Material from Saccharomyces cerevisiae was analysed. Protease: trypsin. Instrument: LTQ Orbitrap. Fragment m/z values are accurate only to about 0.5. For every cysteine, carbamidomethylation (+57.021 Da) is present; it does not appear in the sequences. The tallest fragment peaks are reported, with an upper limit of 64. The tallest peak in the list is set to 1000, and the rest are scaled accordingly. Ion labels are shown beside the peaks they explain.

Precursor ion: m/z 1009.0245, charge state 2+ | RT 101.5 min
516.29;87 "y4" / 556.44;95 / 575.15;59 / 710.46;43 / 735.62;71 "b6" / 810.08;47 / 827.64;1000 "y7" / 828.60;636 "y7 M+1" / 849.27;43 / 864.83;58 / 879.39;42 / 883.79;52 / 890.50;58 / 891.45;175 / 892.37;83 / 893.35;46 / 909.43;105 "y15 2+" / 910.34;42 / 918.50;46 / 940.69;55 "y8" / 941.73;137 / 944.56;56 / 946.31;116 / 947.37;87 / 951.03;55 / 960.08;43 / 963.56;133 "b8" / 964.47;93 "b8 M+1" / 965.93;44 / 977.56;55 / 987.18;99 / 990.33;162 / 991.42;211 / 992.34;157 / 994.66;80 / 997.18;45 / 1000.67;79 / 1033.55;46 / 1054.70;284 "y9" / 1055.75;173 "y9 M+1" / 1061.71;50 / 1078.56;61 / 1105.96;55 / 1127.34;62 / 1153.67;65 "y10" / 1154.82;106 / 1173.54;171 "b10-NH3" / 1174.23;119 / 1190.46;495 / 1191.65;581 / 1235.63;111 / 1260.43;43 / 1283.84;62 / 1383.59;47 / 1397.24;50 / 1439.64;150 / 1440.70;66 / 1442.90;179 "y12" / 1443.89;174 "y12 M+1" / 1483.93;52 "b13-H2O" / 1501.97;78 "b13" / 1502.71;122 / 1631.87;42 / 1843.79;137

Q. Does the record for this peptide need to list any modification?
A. Modifications to report: none.

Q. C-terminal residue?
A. That is arginine (R).

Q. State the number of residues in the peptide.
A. Number of residues: 17.

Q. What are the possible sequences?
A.
1. AENFICEVNIPTIELVR (confidence 99%)

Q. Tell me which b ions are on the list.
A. b6, b8 and b13.

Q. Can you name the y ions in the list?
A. y4, y7, y8, y9, y10, y12 and y15.

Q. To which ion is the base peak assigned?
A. The m/z 827.64 peak is y7, meaning the last 7 residues (PTIELVR), charge 1+.